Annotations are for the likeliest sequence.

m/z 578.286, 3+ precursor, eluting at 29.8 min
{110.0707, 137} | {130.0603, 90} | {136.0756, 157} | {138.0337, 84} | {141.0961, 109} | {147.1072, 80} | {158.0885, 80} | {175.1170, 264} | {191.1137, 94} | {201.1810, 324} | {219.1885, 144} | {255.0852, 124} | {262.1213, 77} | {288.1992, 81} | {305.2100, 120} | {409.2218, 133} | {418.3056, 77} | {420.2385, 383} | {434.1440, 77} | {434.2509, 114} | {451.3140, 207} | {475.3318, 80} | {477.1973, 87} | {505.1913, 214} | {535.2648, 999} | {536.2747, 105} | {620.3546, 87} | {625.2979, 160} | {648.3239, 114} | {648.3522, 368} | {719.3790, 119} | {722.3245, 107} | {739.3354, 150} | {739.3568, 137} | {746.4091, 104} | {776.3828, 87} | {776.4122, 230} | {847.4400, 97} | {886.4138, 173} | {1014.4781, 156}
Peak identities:
* 535.2648 = b_2
* 420.2385 = b_1
* 648.3522 = b_3
* 175.1170 = y_1
* 776.4122 = b_5
* 886.4138 = y_7
* 625.2979 = y_5
* 1014.4781 = y_9
* 739.3354 = y_6
* 409.2218 = y_3
* 305.2100 = whole tag
* 719.3790 = b_4
* 722.3245 = y_6-NH3
* 847.4400 = b_6
* 620.3546 = a_3
Top candidate: [+304.2054]-DDLAGAFNSEFSR
Certainty: 0.99
Calculated mass: 1731.8371 Da; Backbone bonds with an ion: 10 of 12; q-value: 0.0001; Observed mass: 1731.836 Da; Residues whose order the peaks leave open: S9-E10, F11-S12

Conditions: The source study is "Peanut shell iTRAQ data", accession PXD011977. Sample source (organism): Arachis hypogaea. Proteins were digested with trypsin. MS/MS acquired on TripleTOF 5600.